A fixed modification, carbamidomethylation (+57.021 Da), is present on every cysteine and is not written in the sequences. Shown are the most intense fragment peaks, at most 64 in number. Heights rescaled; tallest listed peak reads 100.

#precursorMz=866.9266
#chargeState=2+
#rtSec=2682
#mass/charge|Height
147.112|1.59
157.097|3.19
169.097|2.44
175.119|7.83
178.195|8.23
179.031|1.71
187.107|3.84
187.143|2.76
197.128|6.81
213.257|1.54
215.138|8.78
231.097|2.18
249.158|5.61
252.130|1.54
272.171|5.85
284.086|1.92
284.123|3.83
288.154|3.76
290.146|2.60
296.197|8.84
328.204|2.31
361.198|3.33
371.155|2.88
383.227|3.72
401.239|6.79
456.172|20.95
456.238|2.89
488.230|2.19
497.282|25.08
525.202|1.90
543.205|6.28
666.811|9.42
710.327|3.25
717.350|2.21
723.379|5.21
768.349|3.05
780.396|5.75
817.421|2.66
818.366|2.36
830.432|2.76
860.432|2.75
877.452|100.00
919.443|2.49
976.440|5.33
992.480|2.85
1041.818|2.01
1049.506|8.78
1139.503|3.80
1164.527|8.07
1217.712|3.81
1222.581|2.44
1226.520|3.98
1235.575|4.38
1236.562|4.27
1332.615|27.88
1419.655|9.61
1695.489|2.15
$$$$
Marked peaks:
175.119 y1 +R
272.171 y2 +P
497.282 y5 +PGA
723.379 y7 +PE
780.396 y8 +G
877.452 y9 +P
992.480 y10 +D
1049.506 y11 +G
1164.527 y12 +D
1332.615 y14 +PA
666.811 y14++
1419.655 y15 +S
710.327 y15++
215.138 b2 +LT
401.239 b4 +VS
1236.562 b13
860.432 y9-NH3
488.230 y10-NH3++
197.128 b2-H2O
296.197 b3-H2O
383.227 b4-H2O
187.143 a2
169.097 PA internal
187.107 VS internal
284.123 PAD internal
288.154 TVS internal
371.155 SPAD internal
456.172 PADGD internal
Top hit: LTVSPADGDPGPEPGAPR (very high, 99%)
Modifications: none; Elemental formula: C74H117N21O27; Calculated monoisotopic mass: 1731.8428 Da; Cleavages seen: 12 of 17; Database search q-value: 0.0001; Protein: Alpha-1-syntrophin (SNTA1, Q13424); Protein's organism: Homo sapiens; Precursor neutral mass: 1731.839 Da; Specificity: one end was not made by the enzyme

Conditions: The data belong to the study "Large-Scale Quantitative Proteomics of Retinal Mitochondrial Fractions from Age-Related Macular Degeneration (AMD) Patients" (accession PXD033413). The sample was obtained from Homo sapiens. The sample: material: retinal pigment epithelium, organelle-enriched fraction; clinical group: early AMD (Minnesota Grading System stage 2). Proteolysis: trypsin. Measurements were performed with Orbitrap Fusion Lumos as the instrument.